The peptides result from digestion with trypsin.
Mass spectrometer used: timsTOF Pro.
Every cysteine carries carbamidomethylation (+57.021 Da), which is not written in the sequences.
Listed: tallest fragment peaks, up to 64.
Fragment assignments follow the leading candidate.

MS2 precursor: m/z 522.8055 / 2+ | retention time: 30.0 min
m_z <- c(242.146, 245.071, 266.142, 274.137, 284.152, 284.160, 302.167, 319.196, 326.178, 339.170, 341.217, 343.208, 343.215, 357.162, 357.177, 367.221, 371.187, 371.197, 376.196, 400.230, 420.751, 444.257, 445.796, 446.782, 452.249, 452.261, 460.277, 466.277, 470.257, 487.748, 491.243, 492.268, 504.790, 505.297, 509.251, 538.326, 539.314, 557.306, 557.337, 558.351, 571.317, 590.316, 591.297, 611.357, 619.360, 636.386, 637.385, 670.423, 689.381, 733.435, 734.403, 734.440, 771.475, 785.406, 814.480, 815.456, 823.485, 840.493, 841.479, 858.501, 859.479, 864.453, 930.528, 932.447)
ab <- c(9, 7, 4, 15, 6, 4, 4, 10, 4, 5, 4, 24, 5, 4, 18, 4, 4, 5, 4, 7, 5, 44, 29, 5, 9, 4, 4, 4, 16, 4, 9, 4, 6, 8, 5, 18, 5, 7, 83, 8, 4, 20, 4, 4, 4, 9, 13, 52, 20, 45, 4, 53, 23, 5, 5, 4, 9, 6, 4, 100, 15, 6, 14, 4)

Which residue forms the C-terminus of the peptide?
Arginine, written R.

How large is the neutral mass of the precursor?
Multiplying (m/z − 1.00728) by 2 gives a neutral mass of 1043.596 Da.

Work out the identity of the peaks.
b3 = 274.137, y3-NH3 = 326.178, y3 = 343.208, b4-H2O = 357.177, y8-H2O++ = 420.751, y4 = 444.257, b5-H2O = 470.257, y5 = 557.337, y6 = 670.423, y7 = 771.475, y8-H2O = 840.493, y8-NH3 = 841.479, y8 = 858.501

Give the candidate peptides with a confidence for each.
* SVSTLLTPAR, 99%

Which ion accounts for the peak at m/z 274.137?
Assignment for m/z 274.137: b3, i.e. the first 3 residues (SVS), charge 1+.

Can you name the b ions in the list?
b3.

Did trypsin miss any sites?
No, none.

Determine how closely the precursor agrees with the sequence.
m/z (calc) = 522.8060; error = -1.0 ppm.